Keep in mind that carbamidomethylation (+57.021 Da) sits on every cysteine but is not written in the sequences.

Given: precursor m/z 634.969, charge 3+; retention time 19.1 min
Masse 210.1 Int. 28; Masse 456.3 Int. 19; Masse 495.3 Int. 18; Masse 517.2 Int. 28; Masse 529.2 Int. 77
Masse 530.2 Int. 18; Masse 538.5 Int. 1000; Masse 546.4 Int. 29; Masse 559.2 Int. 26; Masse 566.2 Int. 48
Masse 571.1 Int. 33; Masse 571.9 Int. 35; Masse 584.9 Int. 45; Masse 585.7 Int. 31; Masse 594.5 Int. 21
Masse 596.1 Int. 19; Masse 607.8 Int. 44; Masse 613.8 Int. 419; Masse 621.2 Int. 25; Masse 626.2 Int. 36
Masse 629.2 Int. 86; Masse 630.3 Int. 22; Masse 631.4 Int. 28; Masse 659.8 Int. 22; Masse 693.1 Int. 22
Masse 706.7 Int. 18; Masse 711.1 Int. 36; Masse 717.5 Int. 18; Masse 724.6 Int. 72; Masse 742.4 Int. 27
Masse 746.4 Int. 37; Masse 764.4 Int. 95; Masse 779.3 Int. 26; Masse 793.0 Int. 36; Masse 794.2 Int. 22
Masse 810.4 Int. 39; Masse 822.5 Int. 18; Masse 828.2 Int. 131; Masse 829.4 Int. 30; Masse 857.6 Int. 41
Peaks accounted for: 538.5 = y8++ | 659.8 = y10++ +KD | 724.6 = y11++ +E | 793.0 = y12++ +H | 857.6 = y13++ +E | 828.2 = b6 | 629.2 = precursor-H2O+++ | 829.4 = b6 isotope
Candidate: [+42.0106]-M[+15.9949]EHEKDPGWQYLRR
Match confidence: 0.99
Modifications: acetylation on the N-terminus and oxidation on M1
Elemental formula: C83H123N25O25S
Calculated monoisotopic mass: 1901.8843 Da
Share of listed intensity explained: 50%
Source protein: Myosin-4 (unc-54, P02566)
Protein positions: 1-14
Observed mass: 1901.885 Da

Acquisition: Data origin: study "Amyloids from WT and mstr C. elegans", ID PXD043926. The origin of the sample is Caenorhabditis elegans. The sample: strain: N2; genotype: wild type; material: whole worms; time: young adult; extract: amyloid enrichment (water-recovered, NaCl-precipitated insoluble fraction). The proteins had been digested by trypsin. These are HCD spectra acquired on Orbitrap Fusion Lumos. The fragment scans are low resolution (about ±0.5 m/z).